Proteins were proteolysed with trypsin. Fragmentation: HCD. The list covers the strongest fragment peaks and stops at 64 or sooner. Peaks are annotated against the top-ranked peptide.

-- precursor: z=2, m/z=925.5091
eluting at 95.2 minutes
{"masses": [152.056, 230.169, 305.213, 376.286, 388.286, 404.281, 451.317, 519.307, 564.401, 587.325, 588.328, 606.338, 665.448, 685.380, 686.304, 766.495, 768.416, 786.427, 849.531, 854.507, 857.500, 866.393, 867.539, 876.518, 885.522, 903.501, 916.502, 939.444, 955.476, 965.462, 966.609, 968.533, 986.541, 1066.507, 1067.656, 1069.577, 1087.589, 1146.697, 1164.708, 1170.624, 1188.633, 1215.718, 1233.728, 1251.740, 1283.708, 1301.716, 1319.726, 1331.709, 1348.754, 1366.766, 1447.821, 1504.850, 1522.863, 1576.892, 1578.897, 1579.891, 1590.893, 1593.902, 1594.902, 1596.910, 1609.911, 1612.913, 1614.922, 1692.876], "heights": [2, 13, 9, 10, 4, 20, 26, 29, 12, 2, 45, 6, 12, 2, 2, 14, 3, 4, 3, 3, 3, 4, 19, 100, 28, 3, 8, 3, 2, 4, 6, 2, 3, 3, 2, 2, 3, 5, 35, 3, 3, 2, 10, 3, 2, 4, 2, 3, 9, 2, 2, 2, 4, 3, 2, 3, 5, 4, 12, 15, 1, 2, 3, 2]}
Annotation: 451.317 (y1 +K[+304.2071]); 564.401 (y2 +L); 665.448 (y3 +T); 766.495 (y4 +T); 867.539 (y5 +T); 966.609 (y6 +V); 1067.656 (y7 +T); 1164.708 (y8 +P); 1331.709 (y9 +S[+79.9663]); 404.281 (b1 +[+304.2071]-V); 519.307 (b2 +D); 686.304 (b3 +S[+79.9663]); 849.531 (y5-H2O); 1146.697 (y8-H2O); 1233.728 (y9-H3PO4); 1348.754 (y10-H3PO4); 588.328 (b3-H3PO4); 685.380 (b4-H3PO4); 786.427 (b5-H3PO4); 866.393 (b5-H2O); 965.462 (b6-H2O); 986.541 (b7-H3PO4); 1066.507 (b7-H2O); 1087.589 (b8-H3PO4); 1188.633 (b9-H3PO4); 1301.716 (b10-H3PO4); 376.286 (a1); 876.518 (parent-H3PO4 2+); 916.502 (parent-H2O 2+); 305.213 (cleaved tag)
Peptide call: [+304.2071]-VDS[+79.9663]PTVTTTLK[+304.2071] 0.99
Modified residues: a TMTpro tag on the N-terminus, phosphorylation on S3 and a TMTpro tag on K11 | Formula: C66[13C]14H139N14[15N]4O28P | Theoretical neutral mass: 1849.0095 Da | Precursor mass error: -3.2 ppm | Matched intensity: 73% | Cleavages seen: 10 of 10 | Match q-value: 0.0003 | Residues whose order the peaks leave open: none